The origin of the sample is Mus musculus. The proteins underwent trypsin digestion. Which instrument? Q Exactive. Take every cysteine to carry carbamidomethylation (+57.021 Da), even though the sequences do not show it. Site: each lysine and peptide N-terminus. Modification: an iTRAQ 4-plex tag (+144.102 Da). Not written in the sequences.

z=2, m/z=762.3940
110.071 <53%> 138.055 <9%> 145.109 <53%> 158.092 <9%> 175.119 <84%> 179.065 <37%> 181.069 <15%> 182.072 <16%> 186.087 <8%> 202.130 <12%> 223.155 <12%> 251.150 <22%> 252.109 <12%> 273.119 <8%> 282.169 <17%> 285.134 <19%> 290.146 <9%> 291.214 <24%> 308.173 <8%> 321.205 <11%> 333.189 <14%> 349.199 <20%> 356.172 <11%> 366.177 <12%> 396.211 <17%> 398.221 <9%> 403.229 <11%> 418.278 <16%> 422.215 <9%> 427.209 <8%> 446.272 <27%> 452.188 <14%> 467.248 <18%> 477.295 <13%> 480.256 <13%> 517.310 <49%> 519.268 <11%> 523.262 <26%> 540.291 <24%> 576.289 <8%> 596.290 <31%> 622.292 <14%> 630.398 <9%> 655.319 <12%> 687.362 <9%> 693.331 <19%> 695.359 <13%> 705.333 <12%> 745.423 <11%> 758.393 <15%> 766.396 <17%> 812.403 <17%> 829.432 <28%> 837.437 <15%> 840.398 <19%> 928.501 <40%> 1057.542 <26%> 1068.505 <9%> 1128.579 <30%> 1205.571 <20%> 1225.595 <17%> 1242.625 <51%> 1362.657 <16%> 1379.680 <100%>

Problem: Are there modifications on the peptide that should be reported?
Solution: No, none to report.

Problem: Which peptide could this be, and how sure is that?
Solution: HNAEVAAFHLDR
Confidence: 99%

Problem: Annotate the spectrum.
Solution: 110.071 = imm(H), 145.109 = tag ion, 158.092 = y1-NH3, 175.119 = y1, 186.087 = int(NA), 223.155 = int(HL-CO), 251.150 = int(HL), 273.119 = y2-NH3, 282.169 = b1, 285.134 = int(FH), 290.146 = y2, 356.172 = int(AFH), 366.177 = int(HLD), 396.211 = b2, 398.221 = int(FHL), 403.229 = y3, 427.209 = int(AAFH), 467.248 = b3, 523.262 = y4-NH3, 540.291 = y4, 596.290 = b4, 687.362 = y5, 695.359 = b5, 758.393 = y6, 766.396 = b6, 812.403 = y7-NH3, 829.432 = y7, 837.437 = b7, 928.501 = y8, 1057.542 = y9, 1128.579 = y10, 1225.595 = y11-NH3, 1242.625 = y11

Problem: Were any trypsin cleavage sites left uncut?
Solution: None.

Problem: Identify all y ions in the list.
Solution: y1, y2, y3, y4, y5, y6, y7, y8, y9, y10 and y11.

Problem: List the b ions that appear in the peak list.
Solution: b1, b2, b3, b4, b5, b6 and b7.

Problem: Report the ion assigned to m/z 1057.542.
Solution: m/z 1057.542: y9, the last 9 residues (EVAAFHLDR), charge 1+.